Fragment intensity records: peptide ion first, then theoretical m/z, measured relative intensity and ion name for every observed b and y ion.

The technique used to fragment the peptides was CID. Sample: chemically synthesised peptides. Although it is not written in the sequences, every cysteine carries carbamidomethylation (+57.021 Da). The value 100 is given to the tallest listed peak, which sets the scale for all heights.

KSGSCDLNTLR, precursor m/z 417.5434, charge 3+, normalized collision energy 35
- moz=175.119, i=3, ion=y1
- moz=195.129, i=2, ion=y3^2
- moz=216.134, i=3, ion=b2
- moz=252.150, i=11, ion=y4^2
- moz=260.613, i=2, ion=b5^2
- moz=273.156, i=5, ion=b3
- moz=288.203, i=12, ion=y2
- moz=308.692, i=9, ion=y5^2
- moz=318.126, i=20, ion=b6^2
- moz=360.188, i=2, ion=b4
- moz=366.206, i=16, ion=y6^2
- moz=374.668, i=67, ion=b7^2
- moz=389.251, i=32, ion=y3
- moz=431.690, i=18, ion=b8^2
- moz=482.214, i=8, ion=b9^2
- moz=503.294, i=100, ion=y4
- moz=518.248, i=2, ion=y9^2
- moz=520.218, i=6, ion=b5
- moz=561.764, i=2, ion=y10^2
- moz=616.378, i=4, ion=y5
- moz=635.245, i=60, ion=b6
- moz=731.405, i=2, ion=y6
- moz=748.329, i=10, ion=b7
- moz=862.372, i=2, ion=b8

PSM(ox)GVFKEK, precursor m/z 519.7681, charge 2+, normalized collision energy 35
- moz=185.092, i=3, ion=b2
- moz=276.155, i=6, ion=y2
- moz=332.127, i=2, ion=b3
- moz=389.149, i=3, ion=b4
- moz=404.250, i=3, ion=y3
- moz=427.726, i=8, ion=y7^2
- moz=446.715, i=6, ion=b8^2
- moz=471.242, i=14, ion=y8^2
- moz=488.217, i=100, ion=b5
- moz=551.319, i=9, ion=y4
- moz=635.286, i=3, ion=b6
- moz=650.387, i=7, ion=y5
- moz=707.409, i=10, ion=y6
- moz=763.381, i=7, ion=b7
- moz=854.444, i=8, ion=y7
- moz=892.423, i=10, ion=b8
- moz=941.476, i=5, ion=y8

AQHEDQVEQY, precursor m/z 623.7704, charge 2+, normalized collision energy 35
- moz=182.081, i=3, ion=y1
- moz=310.140, i=17, ion=y2
- moz=337.162, i=1, ion=b3
- moz=404.683, i=3, ion=b7^2
- moz=439.182, i=11, ion=y3
- moz=466.204, i=3, ion=b4
- moz=469.204, i=20, ion=b8^2
- moz=524.223, i=26, ion=y8^2
- moz=533.233, i=100, ion=b9^2
- moz=538.251, i=6, ion=y4
- moz=581.231, i=6, ion=b5
- moz=666.309, i=2, ion=y5
- moz=709.290, i=14, ion=b6
- moz=781.336, i=2, ion=y6
- moz=808.358, i=57, ion=b7
- moz=937.401, i=52, ion=b8
- moz=1065.460, i=8, ion=b9

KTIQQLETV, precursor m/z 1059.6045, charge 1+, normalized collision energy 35
- moz=343.234, i=2, ion=b3
- moz=471.293, i=8, ion=b4
- moz=589.319, i=2, ion=y5
- moz=599.351, i=13, ion=b5
- moz=712.435, i=46, ion=b6
- moz=717.378, i=7, ion=y6
- moz=830.462, i=2, ion=y7
- moz=841.478, i=100, ion=b7
- moz=931.509, i=2, ion=y8
- moz=942.525, i=90, ion=b8

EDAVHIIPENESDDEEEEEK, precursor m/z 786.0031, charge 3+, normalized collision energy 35
- moz=276.155, i=3, ion=y2
- moz=405.198, i=6, ion=y3
- moz=502.756, i=1, ion=b9^2
- moz=511.693, i=3, ion=y8^2
- moz=534.241, i=13, ion=y4
- moz=552.241, i=3, ion=b5
- moz=555.209, i=9, ion=y9^2
- moz=559.777, i=3, ion=b10^2
- moz=619.731, i=5, ion=y10^2
- moz=624.299, i=32, ion=b11^2
- moz=663.283, i=17, ion=y5
- moz=665.325, i=14, ion=b6
- moz=667.815, i=24, ion=b12^2
- moz=676.752, i=17, ion=y11^2
- moz=725.328, i=10, ion=b13^2
- moz=741.274, i=2, ion=y12^2
- moz=778.409, i=100, ion=b7
- moz=792.326, i=8, ion=y6
- moz=846.342, i=11, ion=y14^2
- moz=847.363, i=14, ion=b15^2
- moz=875.462, i=1, ion=b8
- moz=902.884, i=4, ion=y15^2
- moz=907.353, i=31, ion=y7
- moz=911.884, i=9, ion=b16^2
- moz=971.413, i=4, ion=y16^2
- moz=976.406, i=12, ion=b17^2
- moz=1004.505, i=17, ion=b9
- moz=1020.948, i=1, ion=y17^2
- moz=1022.380, i=37, ion=y8
- moz=1040.927, i=11, ion=b18^2
- moz=1056.466, i=6, ion=y18^2
- moz=1105.448, i=7, ion=b19^2
- moz=1109.412, i=61, ion=y9
- moz=1118.548, i=6, ion=b10
- moz=1238.454, i=7, ion=y10
- moz=1247.590, i=5, ion=b11
- moz=1334.622, i=3, ion=b12
- moz=1352.497, i=10, ion=y11
- moz=1481.540, i=2, ion=y12
- moz=1578.593, i=1, ion=y13

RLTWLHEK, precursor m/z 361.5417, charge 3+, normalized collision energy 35
- moz=147.113, i=15, ion=y1
- moz=186.124, i=3, ion=b3^2
- moz=207.111, i=23, ion=y3^2
- moz=263.653, i=19, ion=y4^2
- moz=270.192, i=25, ion=b2
- moz=276.155, i=15, ion=y2
- moz=279.163, i=18, ion=b4^2
- moz=335.705, i=3, ion=b5^2
- moz=371.240, i=39, ion=b3
- moz=404.235, i=34, ion=b6^2
- moz=407.216, i=4, ion=y6^2
- moz=413.214, i=100, ion=y3
- moz=463.758, i=4, ion=y7^2
- moz=468.756, i=39, ion=b7^2
- moz=526.298, i=42, ion=y4
- moz=557.319, i=63, ion=b4
- moz=670.404, i=20, ion=b5
- moz=712.378, i=4, ion=y5

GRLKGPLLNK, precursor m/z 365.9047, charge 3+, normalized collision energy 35
- moz=147.113, i=18, ion=y1
- moz=214.130, i=18, ion=b2
- moz=228.158, i=13, ion=b4^2
- moz=244.166, i=8, ion=y4^2
- moz=256.669, i=15, ion=b5^2
- moz=261.156, i=12, ion=y2
- moz=292.692, i=55, ion=y5^2
- moz=305.195, i=14, ion=b6^2
- moz=321.203, i=50, ion=y6^2
- moz=327.214, i=18, ion=b3
- moz=374.240, i=32, ion=y3
- moz=418.279, i=49, ion=b8^2
- moz=441.792, i=5, ion=y8^2
- moz=455.309, i=100, ion=b4
- moz=475.301, i=49, ion=b9^2
- moz=487.324, i=46, ion=y4
- moz=512.330, i=24, ion=b5
- moz=519.843, i=3, ion=y9^2
- moz=584.377, i=14, ion=y5
- moz=641.398, i=18, ion=y6
- moz=722.467, i=4, ion=b7

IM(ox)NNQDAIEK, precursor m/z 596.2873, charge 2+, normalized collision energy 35
- moz=261.127, i=14, ion=b2
- moz=276.155, i=13, ion=y2
- moz=375.170, i=5, ion=b3
- moz=389.239, i=7, ion=y3
- moz=460.277, i=15, ion=y4
- moz=466.228, i=4, ion=y8^2
- moz=489.213, i=5, ion=b4
- moz=539.745, i=45, ion=y9^2
- moz=575.304, i=11, ion=y5
- moz=617.271, i=5, ion=b5
- moz=703.362, i=9, ion=y6
- moz=732.298, i=8, ion=b6
- moz=803.335, i=4, ion=b7
- moz=817.405, i=11, ion=y7
- moz=916.419, i=13, ion=b8
- moz=931.448, i=100, ion=y8
- moz=1045.462, i=7, ion=b9
- moz=1078.483, i=2, ion=y9

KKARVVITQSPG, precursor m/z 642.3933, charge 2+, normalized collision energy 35
- moz=260.124, i=11, ion=y3
- moz=341.740, i=1, ion=b6^2
- moz=388.183, i=1, ion=y4
- moz=448.806, i=1, ion=b8^2
- moz=484.335, i=2, ion=b4
- moz=489.230, i=6, ion=y5
- moz=512.835, i=12, ion=b9^2
- moz=514.298, i=2, ion=y10^2
- moz=556.351, i=100, ion=b10^2
- moz=578.346, i=13, ion=y11^2
- moz=583.404, i=4, ion=b5
- moz=602.314, i=6, ion=y6
- moz=604.877, i=24, ion=b11^2
- moz=682.472, i=12, ion=b6
- moz=795.556, i=33, ion=b7
- moz=800.451, i=2, ion=y8
- moz=896.604, i=7, ion=b8
- moz=1024.663, i=19, ion=b9
- moz=1027.589, i=5, ion=y10
- moz=1111.695, i=21, ion=b10
- moz=1155.684, i=3, ion=y11

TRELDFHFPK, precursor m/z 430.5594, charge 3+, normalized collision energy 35
- moz=129.582, i=4, ion=b2^2
- moz=147.113, i=3, ion=y1
- moz=244.166, i=4, ion=y2
- moz=258.156, i=1, ion=b2
- moz=264.650, i=9, ion=y4^2
- moz=338.184, i=100, ion=y5^2
- moz=387.199, i=5, ion=b3
- moz=391.234, i=16, ion=y3
- moz=395.698, i=2, ion=y6^2
- moz=450.222, i=14, ion=b7^2
- moz=452.240, i=2, ion=y7^2
- moz=500.283, i=2, ion=b4
- moz=523.756, i=11, ion=b8^2
- moz=528.293, i=7, ion=y4
- moz=572.283, i=8, ion=b9^2
- moz=615.310, i=64, ion=b5
- moz=675.361, i=2, ion=y5
- moz=762.378, i=7, ion=b6

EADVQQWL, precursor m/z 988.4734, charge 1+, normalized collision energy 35
- moz=316.114, i=1, ion=b3
- moz=318.181, i=2, ion=y2
- moz=415.182, i=2, ion=b4
- moz=446.240, i=6, ion=y3
- moz=543.241, i=5, ion=b5
- moz=574.298, i=10, ion=y4
- moz=671.299, i=33, ion=b6
- moz=673.367, i=3, ion=y5
- moz=788.394, i=2, ion=y6
- moz=857.379, i=100, ion=b7

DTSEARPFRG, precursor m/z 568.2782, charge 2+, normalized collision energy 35
- moz=217.082, i=2, ion=b2
- moz=352.204, i=32, ion=y6^2
- moz=416.725, i=1, ion=y7^2
- moz=460.241, i=3, ion=y8^2
- moz=476.262, i=18, ion=y4
- moz=504.194, i=1, ion=b5
- moz=510.765, i=100, ion=y9^2
- moz=530.762, i=9, ion=b9^2
- moz=660.295, i=5, ion=b6

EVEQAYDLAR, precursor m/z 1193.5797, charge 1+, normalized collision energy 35
- moz=358.161, i=2, ion=b3
- moz=359.240, i=70, ion=y3
- moz=474.267, i=15, ion=y4
- moz=557.257, i=8, ion=b5
- moz=637.330, i=8, ion=y5
- moz=708.367, i=11, ion=y6
- moz=720.320, i=2, ion=b6
- moz=835.347, i=9, ion=b7
- moz=836.426, i=100, ion=y7
- moz=948.431, i=8, ion=b8
- moz=965.469, i=13, ion=y8
- moz=1019.468, i=7, ion=b9
- moz=1064.537, i=74, ion=y9

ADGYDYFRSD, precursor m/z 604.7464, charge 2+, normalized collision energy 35
- moz=187.071, i=6, ion=b2
- moz=221.077, i=10, ion=y2
- moz=244.093, i=6, ion=b3
- moz=344.158, i=2, ion=y5^2
- moz=377.178, i=29, ion=y3
- moz=407.156, i=10, ion=b4
- moz=483.204, i=3, ion=y7^2
- moz=494.712, i=8, ion=b8^2
- moz=511.714, i=10, ion=y8^2
- moz=522.183, i=17, ion=b5
- moz=524.246, i=85, ion=y4
- moz=538.228, i=53, ion=b9^2
- moz=569.228, i=8, ion=y9^2
- moz=685.246, i=15, ion=b6
- moz=687.310, i=54, ion=y5
- moz=802.337, i=100, ion=y6
- moz=832.315, i=11, ion=b7
- moz=965.400, i=8, ion=y7
- moz=988.416, i=17, ion=b8
- moz=1022.421, i=23, ion=y8
- moz=1075.448, i=2, ion=b9